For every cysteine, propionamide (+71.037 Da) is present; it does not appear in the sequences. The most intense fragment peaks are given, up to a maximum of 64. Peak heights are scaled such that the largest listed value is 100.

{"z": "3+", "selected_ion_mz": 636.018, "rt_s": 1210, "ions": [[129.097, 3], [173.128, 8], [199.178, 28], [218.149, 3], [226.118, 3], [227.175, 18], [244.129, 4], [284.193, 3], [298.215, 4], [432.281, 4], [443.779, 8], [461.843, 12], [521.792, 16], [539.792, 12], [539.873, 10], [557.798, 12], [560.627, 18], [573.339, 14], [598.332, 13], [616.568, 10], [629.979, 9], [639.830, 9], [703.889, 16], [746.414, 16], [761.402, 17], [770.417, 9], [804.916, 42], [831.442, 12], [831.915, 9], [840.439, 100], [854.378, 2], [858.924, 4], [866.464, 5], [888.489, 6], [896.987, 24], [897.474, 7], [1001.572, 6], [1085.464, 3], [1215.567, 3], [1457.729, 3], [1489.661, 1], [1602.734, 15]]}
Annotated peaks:
888.49: y7
1001.57: y8 +I
703.89: y11^2 +KNY
761.40: y12^2 +D
804.92: y13^2 +S
840.44: y14^2 +A
560.63: y14^3
896.99: y15^2 +L
227.18: b2 +IL
298.22: b3 +A
866.46: b15^2
770.42: y6-NH3
831.92: y14-NH3^2
199.18: a2
244.13: int. DK
Candidate peptides:
- ILASDKNYITVDELRR, probability 99%
Chemical formula: C83H140N24O27; Intensity explained: 59%

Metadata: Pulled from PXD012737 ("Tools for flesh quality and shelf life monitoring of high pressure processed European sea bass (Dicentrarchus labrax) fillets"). The sample was sourced from Dicentrarchus labrax. Myofibrillar (Tris/DTT/SDS) or sarcoplasmic (Tris) muscle extracts, acrylamide alkylation, short-GeLC in-gel trypsin digestion, C18 cleanup; nanoLC ChromXP C18 45 min gradient, TripleTOF 5600, IDA library of pooled mixture then SWATH per pool. Conditions of this sample: run type: pooled QC. The protease here was trypsin. What were the spectra measured on? TripleTOF 5600.